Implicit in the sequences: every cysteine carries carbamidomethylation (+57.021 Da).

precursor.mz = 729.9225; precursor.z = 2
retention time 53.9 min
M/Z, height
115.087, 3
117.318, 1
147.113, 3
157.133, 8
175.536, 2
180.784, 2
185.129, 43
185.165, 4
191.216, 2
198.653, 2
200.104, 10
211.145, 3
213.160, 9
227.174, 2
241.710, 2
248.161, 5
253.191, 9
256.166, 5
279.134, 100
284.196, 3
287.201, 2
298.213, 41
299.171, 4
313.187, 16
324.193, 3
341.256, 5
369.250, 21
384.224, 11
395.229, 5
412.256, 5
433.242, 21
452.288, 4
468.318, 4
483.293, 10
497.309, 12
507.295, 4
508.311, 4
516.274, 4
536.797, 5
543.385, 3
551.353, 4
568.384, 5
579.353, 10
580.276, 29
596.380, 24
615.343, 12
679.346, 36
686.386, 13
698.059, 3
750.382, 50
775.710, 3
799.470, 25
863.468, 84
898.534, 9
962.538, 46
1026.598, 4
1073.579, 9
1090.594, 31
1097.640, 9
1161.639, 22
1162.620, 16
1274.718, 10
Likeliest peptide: LALAQVLAVM(ox)GQTK
Posterior probability: 99%
Modifications: oxidation on M10; Calculated monoisotopic mass: 1457.8276 Da; Protein match: Protein O-mannosyl-transferase TMTC1 (TMTC1, Q8IUR5); Position in protein: 721-734; Taxon: Homo sapiens; Precursor neutral mass: 1457.830 Da; Order taken from the database: L1-A2, G11-Q12
Fragment assignments: 147.113 = y1; 248.161 = y2; 433.242 = y4; 580.276 = y5; 679.346 = y6; 750.382 = y7; 863.468 = y8; 962.538 = y9; 1090.594 = y10; 1161.639 = y11; 1274.718 = y12; 185.129 = b2; 298.213 = b3; 369.250 = b4; 497.309 = b5; 596.380 = b6; 1026.598 = b10; 615.343 = y6-64; 686.386 = y7-64; 799.470 = y8-64; 898.534 = y9-64; 536.797 = y10-18^2; 1097.640 = y11-64; 579.353 = b6-17; 157.133 = a2; 341.256 = a4; 568.384 = a6; 185.165 = VL-28 internal; 200.104 = AQ internal; 213.160 = VL internal; 256.166 = ALA internal; 284.196 = VLA internal; 299.171 = AQV internal; 313.187 = LAQ internal; 384.224 = ALAQ internal; 412.256 = LAQV internal

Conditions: Source species: Homo sapiens. The proteins had been digested by trypsin. Ions fragmented via HCD.